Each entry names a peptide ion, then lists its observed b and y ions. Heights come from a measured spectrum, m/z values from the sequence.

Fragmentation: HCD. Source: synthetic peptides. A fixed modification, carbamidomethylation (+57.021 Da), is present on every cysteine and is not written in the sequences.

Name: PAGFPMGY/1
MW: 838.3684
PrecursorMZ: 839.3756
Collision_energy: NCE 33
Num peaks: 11
169.097 12 b2
182.081 2 y1
226.119 42 b3
239.103 6 y2
370.143 18 y3
373.187 21 b4
467.196 100 y4
470.240 9 b5
601.280 5 b6
614.264 7 y5
658.302 2 b7

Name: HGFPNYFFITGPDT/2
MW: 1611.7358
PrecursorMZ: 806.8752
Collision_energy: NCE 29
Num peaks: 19
120.066 5 y1
195.088 8 b2
235.092 6 y2
332.145 100 y3
342.156 25 b3
389.167 65 y4
432.195 5 b7^2
490.214 65 y5
505.730 6 b8^2
553.252 8 b5
603.298 13 y6
641.306 5 b11^2
716.315 24 b6
750.367 8 y7
863.383 40 b7
1010.452 53 b8
1123.536 52 b9
1224.584 28 b10
1281.605 28 b11

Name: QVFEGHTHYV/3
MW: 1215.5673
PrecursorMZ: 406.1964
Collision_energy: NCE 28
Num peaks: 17
118.086 39 y1
228.134 7 b2
281.150 73 y2
328.661 16 y5^2
357.172 41 y6^2
400.190 68 b7^2
418.208 25 y3
421.693 50 y7^2
468.720 7 b8^2
495.227 100 y8^2
519.256 36 y4
544.762 7 y9^2
550.251 32 b9^2
656.315 11 y5
713.337 55 y6
842.379 23 y7
989.448 7 y8

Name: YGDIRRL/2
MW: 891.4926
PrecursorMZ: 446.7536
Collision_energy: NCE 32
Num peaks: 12
132.102 2 y1
221.092 6 b2
279.198 100 y4^2
288.203 4 y2
336.119 7 b3
336.711 6 y5^2
365.222 6 y6^2
381.206 7 b6^2
444.304 1 y3
557.388 1 y4
605.304 3 b5
729.437 2 y6

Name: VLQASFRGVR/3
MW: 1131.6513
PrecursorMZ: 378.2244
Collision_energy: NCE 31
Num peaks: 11
175.119 16 y1
213.160 6 b2
317.693 3 y5^2
331.209 9 y3
361.209 6 y6^2
396.727 30 y7^2
460.757 100 y8^2
517.299 66 y9^2
721.410 2 y6
792.448 3 y7
859.478 2 b8

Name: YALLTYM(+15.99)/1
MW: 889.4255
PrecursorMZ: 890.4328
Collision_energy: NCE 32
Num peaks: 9
166.053 100 y1
235.108 88 b2
329.117 85 y2
348.192 75 b3
430.164 29 y3
461.276 7 b4
543.248 9 y4
562.324 7 b5
656.332 4 y5